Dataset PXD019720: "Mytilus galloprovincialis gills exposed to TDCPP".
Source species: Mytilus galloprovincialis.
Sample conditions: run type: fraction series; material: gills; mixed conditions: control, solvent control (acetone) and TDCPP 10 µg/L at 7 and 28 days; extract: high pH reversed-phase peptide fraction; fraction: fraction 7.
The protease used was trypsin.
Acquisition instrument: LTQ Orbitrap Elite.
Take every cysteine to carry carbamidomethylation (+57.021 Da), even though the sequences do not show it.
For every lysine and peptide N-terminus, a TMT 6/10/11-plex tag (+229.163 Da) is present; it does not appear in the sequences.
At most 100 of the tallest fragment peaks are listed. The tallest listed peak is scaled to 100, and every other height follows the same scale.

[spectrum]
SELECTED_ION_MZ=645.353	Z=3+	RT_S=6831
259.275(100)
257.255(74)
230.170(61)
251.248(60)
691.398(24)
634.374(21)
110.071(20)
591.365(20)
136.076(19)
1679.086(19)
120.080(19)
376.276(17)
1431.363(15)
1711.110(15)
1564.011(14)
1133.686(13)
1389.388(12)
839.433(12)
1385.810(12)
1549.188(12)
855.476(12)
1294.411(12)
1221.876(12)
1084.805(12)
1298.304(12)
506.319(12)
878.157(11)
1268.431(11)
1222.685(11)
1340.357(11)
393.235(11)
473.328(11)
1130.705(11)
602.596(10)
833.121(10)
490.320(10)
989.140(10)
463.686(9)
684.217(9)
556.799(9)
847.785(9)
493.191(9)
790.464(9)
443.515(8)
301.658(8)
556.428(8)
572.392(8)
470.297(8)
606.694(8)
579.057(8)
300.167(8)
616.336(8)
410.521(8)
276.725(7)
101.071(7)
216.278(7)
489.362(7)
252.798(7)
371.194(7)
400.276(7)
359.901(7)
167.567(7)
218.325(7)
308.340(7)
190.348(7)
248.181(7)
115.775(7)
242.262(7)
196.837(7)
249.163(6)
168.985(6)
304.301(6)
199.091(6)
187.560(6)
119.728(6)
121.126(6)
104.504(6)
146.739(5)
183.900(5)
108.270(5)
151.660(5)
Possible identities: {"YLQGM[Oxidation]QLTYTNK": "90%"}
Modified residues: oxidation on M5 | Matched intensity: 20% | Bonds covered: 8 of 11 | Residues whose order the peaks leave open: M5-L7, T8-Y9
Labelled peaks: 230.170 -> intact tag, 691.398 -> b4, 634.374 -> b3, 591.365 -> y3, 136.076 -> immonium Y, 376.276 -> y1, 855.476 -> y5, 506.319 -> b2, 393.235 -> b1, 490.320 -> y2, 101.071 -> immonium Q